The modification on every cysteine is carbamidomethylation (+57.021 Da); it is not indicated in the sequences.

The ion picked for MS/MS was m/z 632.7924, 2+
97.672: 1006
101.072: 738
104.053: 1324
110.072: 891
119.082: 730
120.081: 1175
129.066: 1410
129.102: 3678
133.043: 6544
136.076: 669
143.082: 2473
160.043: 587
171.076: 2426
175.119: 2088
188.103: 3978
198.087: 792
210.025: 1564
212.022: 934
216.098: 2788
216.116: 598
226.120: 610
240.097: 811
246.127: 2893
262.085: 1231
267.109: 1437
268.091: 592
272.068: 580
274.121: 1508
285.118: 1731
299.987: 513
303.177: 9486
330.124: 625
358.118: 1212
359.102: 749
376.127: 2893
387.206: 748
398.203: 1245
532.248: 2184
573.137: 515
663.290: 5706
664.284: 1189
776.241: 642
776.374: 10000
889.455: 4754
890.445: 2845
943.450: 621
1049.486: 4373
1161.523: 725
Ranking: {"NTCIIMNDQR": "99%"}
Mods: only the fixed ones | Backbone bonds with an ion: 7 of 9
Interpreted peaks:
97.672: 1006 [none]
101.072: 738 [immonium Q]
104.053: 1324 [immonium M]
110.072: 891 [none]
119.082: 730 [none]
120.081: 1175 [none]
129.066: 1410 [none]
129.102: 3678 [none]
133.043: 6544 [immonium C(cam)]
136.076: 669 [none]
143.082: 2473 [none]
160.043: 587 [none]
171.076: 2426 [none]
175.119: 2088 [y1]
188.103: 3978 [a2]
198.087: 792 [b2-H2O]
210.025: 1564 [none]
212.022: 934 [none]
216.098: 2788 [b2]
216.116: 598 [none]
226.120: 610 [none]
240.097: 811 [none]
246.127: 2893 [CI-CO internal]
262.085: 1231 [TC internal]
267.109: 1437 [none]
268.091: 592 [none]
272.068: 580 [none]
274.121: 1508 [CI internal]
285.118: 1731 [none]
299.987: 513 [none]
303.177: 9486 [y2]
330.124: 625 [none]
358.118: 1212 [b3-H2O]
359.102: 749 [b3-NH3]
376.127: 2893 [b3]
387.206: 748 [CII internal]
398.203: 1245 [none]
532.248: 2184 [y4]
573.137: 515 [none]
663.290: 5706 [y5]
664.284: 1189 [y5 iso1]
776.241: 642 [none]
776.374: 10000 [y6]
889.455: 4754 [y7]
890.445: 2845 [y7 iso1]
943.450: 621 [none]
1049.486: 4373 [y8]
1161.523: 725 [none]

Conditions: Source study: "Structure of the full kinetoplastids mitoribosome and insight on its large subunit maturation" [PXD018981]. Organisms in this study: Leishmania tarentolae and Trypanosoma cruzi cruzi. Spectrometer: Q Exactive.